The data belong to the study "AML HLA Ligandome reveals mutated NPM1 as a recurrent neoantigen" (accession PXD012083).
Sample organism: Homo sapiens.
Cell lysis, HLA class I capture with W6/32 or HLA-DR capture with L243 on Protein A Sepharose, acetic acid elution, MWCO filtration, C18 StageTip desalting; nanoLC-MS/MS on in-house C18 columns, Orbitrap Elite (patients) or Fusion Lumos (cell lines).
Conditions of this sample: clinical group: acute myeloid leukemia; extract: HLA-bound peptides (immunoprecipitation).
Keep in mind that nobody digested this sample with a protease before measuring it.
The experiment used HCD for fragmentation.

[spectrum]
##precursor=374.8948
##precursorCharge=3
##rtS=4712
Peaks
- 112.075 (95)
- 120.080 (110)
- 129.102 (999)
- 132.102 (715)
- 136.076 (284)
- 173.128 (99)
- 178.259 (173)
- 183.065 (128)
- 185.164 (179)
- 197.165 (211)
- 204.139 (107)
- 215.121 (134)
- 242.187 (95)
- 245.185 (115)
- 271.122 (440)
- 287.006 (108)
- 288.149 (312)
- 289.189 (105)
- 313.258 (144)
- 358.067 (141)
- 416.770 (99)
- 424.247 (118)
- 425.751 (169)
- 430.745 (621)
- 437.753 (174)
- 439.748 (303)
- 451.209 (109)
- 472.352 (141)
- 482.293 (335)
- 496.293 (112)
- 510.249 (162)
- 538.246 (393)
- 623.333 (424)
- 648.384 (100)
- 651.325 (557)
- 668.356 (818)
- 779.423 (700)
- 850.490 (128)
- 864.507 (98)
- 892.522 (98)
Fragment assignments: 132.102 y1, 245.185 y2, 472.352 y4, 288.149 b2, 451.209 b3, 538.246 b4, 651.325 b5, 779.423 b6, 439.748 b7++, 496.293 b8++, 271.122 b2-NH3, 430.745 b7-H2O++, 510.249 a4, 623.333 a5, 242.187 internal-LK, 136.076 Y immonium
Proposed sequence: MRYSLKVLL, probability 0.99
PTMs: none
Precursor error: -0.5 ppm
Share of listed intensity explained: 53%
Bonds covered: 7 of 8
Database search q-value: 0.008